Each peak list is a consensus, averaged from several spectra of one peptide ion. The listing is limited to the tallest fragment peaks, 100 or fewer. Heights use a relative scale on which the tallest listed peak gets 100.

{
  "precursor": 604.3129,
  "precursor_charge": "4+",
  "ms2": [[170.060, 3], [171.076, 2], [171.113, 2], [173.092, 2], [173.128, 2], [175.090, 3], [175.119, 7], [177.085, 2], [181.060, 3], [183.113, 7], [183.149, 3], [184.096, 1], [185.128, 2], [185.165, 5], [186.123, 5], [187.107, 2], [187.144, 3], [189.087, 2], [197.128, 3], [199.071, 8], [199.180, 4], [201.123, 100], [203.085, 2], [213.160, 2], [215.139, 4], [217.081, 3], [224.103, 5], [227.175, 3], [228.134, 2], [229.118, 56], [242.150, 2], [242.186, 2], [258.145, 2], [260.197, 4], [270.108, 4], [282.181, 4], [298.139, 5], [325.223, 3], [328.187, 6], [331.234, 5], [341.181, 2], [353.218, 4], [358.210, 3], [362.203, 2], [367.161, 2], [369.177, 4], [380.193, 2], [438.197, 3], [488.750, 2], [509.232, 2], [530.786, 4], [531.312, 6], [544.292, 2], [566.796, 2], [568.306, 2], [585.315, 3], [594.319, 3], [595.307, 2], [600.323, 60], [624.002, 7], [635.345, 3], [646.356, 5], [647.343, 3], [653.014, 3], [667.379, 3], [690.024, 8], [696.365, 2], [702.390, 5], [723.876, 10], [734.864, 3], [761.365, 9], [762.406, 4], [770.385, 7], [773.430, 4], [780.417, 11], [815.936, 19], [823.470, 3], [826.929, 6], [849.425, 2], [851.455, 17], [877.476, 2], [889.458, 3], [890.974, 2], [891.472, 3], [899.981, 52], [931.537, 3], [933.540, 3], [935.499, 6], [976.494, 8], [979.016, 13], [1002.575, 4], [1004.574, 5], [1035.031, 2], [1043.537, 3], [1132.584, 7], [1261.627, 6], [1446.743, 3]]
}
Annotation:
* 260.20 = y2
* 331.23 = y3
* 531.31 = y5
* 761.37 = y7
* 889.46 = y8
* 976.49 = y9
* 488.75 = y9 2+
* 1132.58 = y11
* 566.80 = y11 2+
* 1261.63 = y12
* 229.12 = b2
* 328.19 = b3
* 242.19 = y2-H2O
* 891.47 = y17-H2O 2+
* 1035.03 = y20-H2O 2+
* 201.12 = a2
* 353.22 = PAAL internal
Top candidate: DLVESAPAALK[Carboxymethyl]EGVSKDDAEALK
Confidence in the match: 99%
Also possible: nothing close
Mods: carboxymethylation on K11 | Chemical formula: C103H172N26O40 | Matched intensity: 34% | Backbone bonds with an ion: 10 of 22 | Taxon: Escherichia coli | Order not fixed by the main ion series: D1-L2, E4-K11, G13-V14, A19-E20, L22-K23

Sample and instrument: Sample organism: Escherichia coli. Fragmented using HCD.